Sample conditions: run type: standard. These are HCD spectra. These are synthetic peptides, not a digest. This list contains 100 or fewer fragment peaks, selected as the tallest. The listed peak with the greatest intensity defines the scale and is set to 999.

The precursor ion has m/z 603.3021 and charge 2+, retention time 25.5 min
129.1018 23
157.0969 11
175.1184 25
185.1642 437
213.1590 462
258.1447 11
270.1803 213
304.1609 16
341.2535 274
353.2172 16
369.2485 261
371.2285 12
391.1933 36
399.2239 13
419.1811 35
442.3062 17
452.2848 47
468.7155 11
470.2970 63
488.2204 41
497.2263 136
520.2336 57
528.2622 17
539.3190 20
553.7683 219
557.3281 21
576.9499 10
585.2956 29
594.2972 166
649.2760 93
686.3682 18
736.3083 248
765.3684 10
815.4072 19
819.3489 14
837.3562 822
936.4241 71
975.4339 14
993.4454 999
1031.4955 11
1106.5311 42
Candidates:
- VLGVTSEESER (very high, 99%)
PTMs: none
Chemical formula: C49H84N14O21
Monoisotopic mass: 1204.5935 Da
Intensity explained: 98%
Backbone bonds with an ion: 10 of 10
Observed mass: 1204.590 Da
Order not shown by the fragments: none
Peaks accounted for: y9 = 993.45, y7 = 837.36, b2 = 213.16, a2 = 185.16, a4 = 341.25, b4 = 369.25, y6 = 736.31, y10 2+ = 553.77, b3 = 270.18, precursor-H2O 2+ = 594.30, y9 2+ = 497.23, y5 = 649.28, y8 = 936.42, b5 = 470.30, y4 = 520.23, b5-H2O = 452.28, y10 = 1106.53, y9-H2O 2+ = 488.22, y3 = 391.19, y7 2+ = 419.18, y1 = 175.12, internal-GV-CO = 129.10, b6 = 557.33, b6-H2O = 539.32, b8 = 815.41, b7 = 686.37, y2 = 304.16, y9-H2O = 975.43, y7-H2O = 819.35, internal-LGVT = 371.23, y8 2+ = 468.72, internal-GVT = 258.14, b10 = 1031.50, internal-GV = 157.10